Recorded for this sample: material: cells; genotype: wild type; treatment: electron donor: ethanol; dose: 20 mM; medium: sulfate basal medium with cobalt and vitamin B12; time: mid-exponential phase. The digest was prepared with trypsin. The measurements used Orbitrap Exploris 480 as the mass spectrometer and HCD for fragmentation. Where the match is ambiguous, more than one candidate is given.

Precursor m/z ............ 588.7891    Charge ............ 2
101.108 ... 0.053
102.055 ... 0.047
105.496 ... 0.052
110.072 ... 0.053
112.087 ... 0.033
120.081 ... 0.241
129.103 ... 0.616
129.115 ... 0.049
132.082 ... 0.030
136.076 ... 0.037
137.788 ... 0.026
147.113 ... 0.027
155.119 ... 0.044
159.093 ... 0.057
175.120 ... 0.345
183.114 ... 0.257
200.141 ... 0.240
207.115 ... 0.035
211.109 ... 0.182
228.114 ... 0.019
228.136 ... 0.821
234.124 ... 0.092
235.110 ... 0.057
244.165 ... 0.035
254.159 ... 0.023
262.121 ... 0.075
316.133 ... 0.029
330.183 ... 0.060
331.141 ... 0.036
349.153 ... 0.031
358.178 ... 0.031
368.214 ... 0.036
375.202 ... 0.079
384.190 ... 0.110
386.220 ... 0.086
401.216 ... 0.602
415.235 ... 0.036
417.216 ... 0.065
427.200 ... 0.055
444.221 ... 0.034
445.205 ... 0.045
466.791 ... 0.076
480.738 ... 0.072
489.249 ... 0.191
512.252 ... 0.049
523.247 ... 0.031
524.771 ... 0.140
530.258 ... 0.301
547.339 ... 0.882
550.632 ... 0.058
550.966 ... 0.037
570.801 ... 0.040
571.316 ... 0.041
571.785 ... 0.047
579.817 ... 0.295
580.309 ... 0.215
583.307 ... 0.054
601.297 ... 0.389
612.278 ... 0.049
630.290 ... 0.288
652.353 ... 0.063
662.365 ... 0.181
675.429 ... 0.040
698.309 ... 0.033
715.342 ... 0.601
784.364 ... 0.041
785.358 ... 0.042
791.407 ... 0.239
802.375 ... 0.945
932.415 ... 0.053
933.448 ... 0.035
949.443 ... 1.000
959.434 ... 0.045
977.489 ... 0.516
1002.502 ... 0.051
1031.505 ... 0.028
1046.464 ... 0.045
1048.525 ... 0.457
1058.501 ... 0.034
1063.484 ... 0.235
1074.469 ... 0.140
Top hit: LNFSNAEPER
Est. probability: 99%
Modified residues: none | Mass error: +5.6 ppm | Share of listed intensity explained: 55% | Protein: Aspartate aminotransferase (C3Y92_03610, A0A4P6HHA9)
Matched peaks: 102.055 = imm(E), 112.087 = imm(R-NH3), 120.081 = imm(F), 129.115 = imm(R), 175.120 = y1, 200.141 = a2, 207.115 = internal-FS-CO, 211.109 = b2-NH3, 228.136 = b2, 234.124 = internal-NF-CO, 235.110 = internal-FS, 262.121 = internal-NF, 331.141 = internal-NFS-H2O, 349.153 = internal-NFS, 358.178 = y6++, 375.202 = b3, 384.190 = y3-NH3, 401.216 = y3, 512.252 = y4-H2O, 523.247 = y9-H2O++, 530.258 = y4, 601.297 = y5, 630.290 = b6-NH3, 698.309 = y6-NH3, 715.342 = y6, 784.364 = y7-H2O, 802.375 = y7, 932.415 = y8-NH3, 949.443 = y8, 1046.464 = y9-NH3, 1063.484 = y9